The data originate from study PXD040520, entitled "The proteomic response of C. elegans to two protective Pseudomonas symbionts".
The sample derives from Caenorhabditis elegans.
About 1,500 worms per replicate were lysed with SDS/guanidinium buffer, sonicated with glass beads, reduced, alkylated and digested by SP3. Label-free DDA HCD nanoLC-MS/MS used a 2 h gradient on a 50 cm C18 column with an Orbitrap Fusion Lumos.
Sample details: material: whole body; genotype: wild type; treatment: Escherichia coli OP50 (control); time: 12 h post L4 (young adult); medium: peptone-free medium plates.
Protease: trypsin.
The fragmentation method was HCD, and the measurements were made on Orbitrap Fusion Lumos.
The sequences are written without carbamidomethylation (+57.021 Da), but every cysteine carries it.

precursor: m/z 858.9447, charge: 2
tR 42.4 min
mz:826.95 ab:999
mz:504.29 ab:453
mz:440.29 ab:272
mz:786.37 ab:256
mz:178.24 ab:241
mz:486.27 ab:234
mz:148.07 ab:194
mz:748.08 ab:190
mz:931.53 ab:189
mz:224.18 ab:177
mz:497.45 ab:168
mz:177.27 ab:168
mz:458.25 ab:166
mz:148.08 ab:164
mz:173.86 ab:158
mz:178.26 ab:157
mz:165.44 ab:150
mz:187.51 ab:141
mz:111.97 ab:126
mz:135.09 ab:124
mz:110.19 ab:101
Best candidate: LANDEKDLEGKPLM[Oxidation]K
Est. probability: 0.60
Also possible: none
Neutral mass: 1715.875 Da
Interpreted peaks:
826.95 → prec-CH4SO++
504.29 → y_4+
440.29 → y_4-CH4SO+
786.37 → b_7+
486.27 → y_4-H2O+
931.53 → y_8+